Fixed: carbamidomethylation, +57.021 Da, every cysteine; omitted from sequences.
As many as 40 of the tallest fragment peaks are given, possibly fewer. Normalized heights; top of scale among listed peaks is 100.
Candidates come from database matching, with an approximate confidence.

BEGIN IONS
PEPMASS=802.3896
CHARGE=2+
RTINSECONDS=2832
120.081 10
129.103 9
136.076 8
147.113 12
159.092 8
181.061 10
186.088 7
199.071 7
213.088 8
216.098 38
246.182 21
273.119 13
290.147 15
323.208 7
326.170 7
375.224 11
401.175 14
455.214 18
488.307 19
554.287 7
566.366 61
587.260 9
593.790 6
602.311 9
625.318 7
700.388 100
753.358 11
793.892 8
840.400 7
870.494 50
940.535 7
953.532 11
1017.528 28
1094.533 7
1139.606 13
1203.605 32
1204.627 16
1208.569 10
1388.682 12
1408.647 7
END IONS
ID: SQGQWM[Oxidation]GLPDLEVK
Estimated probability: 0.90
Mods: oxidation on M6
Theoretical neutral mass: 1602.7712 Da
Matched intensity: 71%
Bond coverage: 10 of 13
Protein: Oxidative stress-induced growth inhibitor 1 (OSGIN1, Q9UJX0)
Residues: 142-155
Protein's organism: Homo sapiens
Neutral mass: 1602.765 Da
Peaks accounted for:
  129.103 y_1-H2O
  147.113 y_1
  159.092 immonium W
  186.088 int. QG
  199.071 b_2-NH3
  213.088 int. PD
  216.098 b_2
  246.182 y_2
  273.119 b_3
  326.170 int. LPD
  375.224 y_3
  401.175 b_4
  455.214 int. PDLE
  488.307 y_4
  587.260 b_5
  593.790 y_10-NH3++
  602.311 y_10++
  700.388 y_6
  840.400 b_8-CH4SO
  870.494 y_8
  953.532 y_9-CH4SO
  1017.528 y_9
  1139.606 y_10-CH4SO
  1203.605 y_10
  1388.682 y_12

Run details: Origin (species): Homo sapiens. These are HCD spectra.